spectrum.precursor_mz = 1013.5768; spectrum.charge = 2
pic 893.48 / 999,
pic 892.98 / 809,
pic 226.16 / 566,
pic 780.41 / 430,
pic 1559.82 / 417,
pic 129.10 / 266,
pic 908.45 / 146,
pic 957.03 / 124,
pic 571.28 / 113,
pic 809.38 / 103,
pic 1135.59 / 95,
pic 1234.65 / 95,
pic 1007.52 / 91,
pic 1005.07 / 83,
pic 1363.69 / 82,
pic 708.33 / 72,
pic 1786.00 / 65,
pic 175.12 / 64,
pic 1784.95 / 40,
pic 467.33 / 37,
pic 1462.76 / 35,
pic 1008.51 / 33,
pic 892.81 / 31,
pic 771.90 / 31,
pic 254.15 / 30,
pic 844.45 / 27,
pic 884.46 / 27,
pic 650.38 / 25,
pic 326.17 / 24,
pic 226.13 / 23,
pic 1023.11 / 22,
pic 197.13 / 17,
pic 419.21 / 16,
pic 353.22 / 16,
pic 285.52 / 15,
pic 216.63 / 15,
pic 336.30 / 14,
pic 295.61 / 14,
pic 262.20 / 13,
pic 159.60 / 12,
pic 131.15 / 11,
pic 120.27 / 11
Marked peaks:
y1: 175.12
internal-PV: 197.13
internal-KP: 226.16
internal-PVE: 326.17
b4: 467.33
y4: 571.28
internal-PKPVEV: 650.38
y5: 708.33
y13-NH3++: 771.90
y13++: 780.41
y6: 809.38
y14++: 844.45
y15-NH3++: 884.46
y15++: 892.98
y15++ M+1: 893.48
y7: 908.45
y16++: 957.03
precursor-NH3++: 1005.07
y8: 1007.52
y9: 1135.59
y10: 1234.65
y11: 1363.69
y12: 1462.76
y13: 1559.82
y15: 1784.95
First choice: IKPKPVEVQVVTHHMQR (high)
Modified residues: none
Molecular formula: C90H152N28O23S
Mass error: +4.2 ppm
Bond coverage: 14 of 16
Protein: Actin-related protein 3B (ACTR3B, Q9P1U1)
Organism: Homo sapiens
Precursor neutral mass: 2025.139 Da
Order not fixed by the main ion series: H14-Q16

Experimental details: The sample was obtained from Homo sapiens. Proteins were digested with trypsin. Fragmentation technique: HCD.